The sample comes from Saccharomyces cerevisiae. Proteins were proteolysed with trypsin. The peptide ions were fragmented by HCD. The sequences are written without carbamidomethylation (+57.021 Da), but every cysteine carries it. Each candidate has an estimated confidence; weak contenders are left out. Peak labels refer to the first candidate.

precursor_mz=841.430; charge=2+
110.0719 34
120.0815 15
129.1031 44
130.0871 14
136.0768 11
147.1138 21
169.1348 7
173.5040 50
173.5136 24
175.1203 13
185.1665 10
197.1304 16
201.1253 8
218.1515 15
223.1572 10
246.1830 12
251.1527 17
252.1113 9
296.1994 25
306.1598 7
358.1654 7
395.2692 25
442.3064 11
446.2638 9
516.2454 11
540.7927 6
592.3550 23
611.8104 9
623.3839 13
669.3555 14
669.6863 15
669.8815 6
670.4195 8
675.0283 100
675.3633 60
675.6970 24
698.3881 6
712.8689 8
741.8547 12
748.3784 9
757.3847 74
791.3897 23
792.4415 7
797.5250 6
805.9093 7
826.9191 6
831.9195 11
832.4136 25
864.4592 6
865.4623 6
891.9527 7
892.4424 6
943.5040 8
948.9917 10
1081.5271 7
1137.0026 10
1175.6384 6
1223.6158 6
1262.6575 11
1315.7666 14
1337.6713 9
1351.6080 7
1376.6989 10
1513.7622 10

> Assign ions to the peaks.
| m/z | ion |
|---|---|
| 110.07 | immonium H |
| 129.10 | y1-H2O |
| 130.09 | y1-NH3 |
| 147.11 | y1 |
| 201.13 | y2-NH3 |
| 218.15 | y2 |
| 306.16 | b3 |
| 358.17 | int(LDE) |
| 748.38 | y14-H2O++ |
| 757.38 | y14++ |
| 805.91 | y15++ |
| 1262.66 | y12 |
| 1376.70 | y13 |
| 1513.76 | y14 |

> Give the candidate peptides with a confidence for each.
#1 APHNSGTELSLDELAK (confidence 0.98)

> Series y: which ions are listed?
y1, y2, y12, y13, y14 and y15.